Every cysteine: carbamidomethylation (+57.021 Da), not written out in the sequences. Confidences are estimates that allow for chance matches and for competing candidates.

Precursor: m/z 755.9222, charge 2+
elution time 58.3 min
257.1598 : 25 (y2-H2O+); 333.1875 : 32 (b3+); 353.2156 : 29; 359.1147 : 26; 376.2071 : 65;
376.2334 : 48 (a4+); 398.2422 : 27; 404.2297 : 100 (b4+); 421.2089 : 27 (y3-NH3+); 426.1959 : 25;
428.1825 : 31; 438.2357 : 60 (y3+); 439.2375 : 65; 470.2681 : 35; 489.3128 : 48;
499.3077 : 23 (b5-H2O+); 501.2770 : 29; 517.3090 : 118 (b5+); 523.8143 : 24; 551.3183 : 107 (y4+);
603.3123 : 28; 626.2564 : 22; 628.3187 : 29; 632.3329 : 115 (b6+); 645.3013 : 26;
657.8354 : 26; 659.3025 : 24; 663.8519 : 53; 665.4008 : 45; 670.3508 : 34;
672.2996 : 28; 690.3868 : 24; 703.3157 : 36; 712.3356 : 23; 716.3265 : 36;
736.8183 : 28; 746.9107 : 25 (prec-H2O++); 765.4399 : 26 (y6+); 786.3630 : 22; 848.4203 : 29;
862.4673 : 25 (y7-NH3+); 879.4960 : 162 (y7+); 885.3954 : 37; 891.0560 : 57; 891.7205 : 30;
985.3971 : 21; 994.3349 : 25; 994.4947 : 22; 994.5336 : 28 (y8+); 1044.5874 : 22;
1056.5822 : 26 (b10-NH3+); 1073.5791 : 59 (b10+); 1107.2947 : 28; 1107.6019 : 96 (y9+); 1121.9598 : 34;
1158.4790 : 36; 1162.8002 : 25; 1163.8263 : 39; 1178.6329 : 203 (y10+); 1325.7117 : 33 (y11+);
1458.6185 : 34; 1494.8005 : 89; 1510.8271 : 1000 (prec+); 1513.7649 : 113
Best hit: GKFALDNTLLYQK (confidence 90%)
PTMs: none; Theoretical neutral mass: 1509.8191 Da; Explained intensity: 60%; Bonds covered: 8 of 12; Termini: one end was not made by the enzyme

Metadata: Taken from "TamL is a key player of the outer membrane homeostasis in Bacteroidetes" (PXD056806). The biological source of the sample is Flavobacterium johnsoniae. Proteins were subjected to digestion with trypsin. What were the spectra measured on? timsTOF Pro.